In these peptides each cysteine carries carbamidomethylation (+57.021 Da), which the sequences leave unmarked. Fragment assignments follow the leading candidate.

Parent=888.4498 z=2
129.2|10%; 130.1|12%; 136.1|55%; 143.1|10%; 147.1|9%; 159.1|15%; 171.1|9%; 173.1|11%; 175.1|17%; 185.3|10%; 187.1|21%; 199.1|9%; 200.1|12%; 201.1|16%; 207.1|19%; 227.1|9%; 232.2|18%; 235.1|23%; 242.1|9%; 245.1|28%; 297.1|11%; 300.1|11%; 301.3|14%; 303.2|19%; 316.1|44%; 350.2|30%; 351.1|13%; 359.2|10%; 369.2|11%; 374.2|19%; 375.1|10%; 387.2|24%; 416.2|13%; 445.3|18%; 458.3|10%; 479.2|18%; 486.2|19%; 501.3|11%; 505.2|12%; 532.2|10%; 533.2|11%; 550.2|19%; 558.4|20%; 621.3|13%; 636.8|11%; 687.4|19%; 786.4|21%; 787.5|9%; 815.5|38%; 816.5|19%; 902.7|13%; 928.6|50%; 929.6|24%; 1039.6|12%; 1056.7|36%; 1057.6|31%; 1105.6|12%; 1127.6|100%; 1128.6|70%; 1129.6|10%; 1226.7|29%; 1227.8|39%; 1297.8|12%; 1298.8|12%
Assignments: 175.1 y1 | 207.1 a2 | 232.2 y2 | 235.1 b2 | 303.2 y3 | 350.2 b3 | 374.2 y4 | 445.3 y5 | 479.2 b4 | 532.2 b5-H2O | 550.2 b5 | 558.4 y6 | 621.3 a6 | 687.4 y7 | 815.5 y8 | 816.5 y8 isotope | 928.6 y9 | 929.6 y9 isotope | 1039.6 y10-NH3 | 1056.7 y10 | 1127.6 y11 | 1128.6 y11 isotope | 1226.7 y12 | 1297.8 y13 | 1298.8 y13 isotope
Peptide call: YADEAVAQIQELAAAGR [99%]
Modifications: none
Calculated monoisotopic mass: 1774.8850 Da
Precursor mass error: +0.0 ppm
Explained intensity: 52%
Bonds covered: 15 of 16
Protein: Aminotransferase class-III (MSMEG_5211, A0R2R8)
Location: 732-748
Taxon: Mycolicibacterium smegmatis
Residues the ladder does not order: Y1-A2

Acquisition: Sampled organism(s): Mycolicibacterium smegmatis. The sample: material: whole cells; medium: Middlebrook 7H9; time: mid-exponential phase (OD600 0.8); genotype: wild type. Protein cleavage by trypsin. MS used: Orbitrap Fusion. Fragment masses are of low resolution, good to about 0.5 m/z.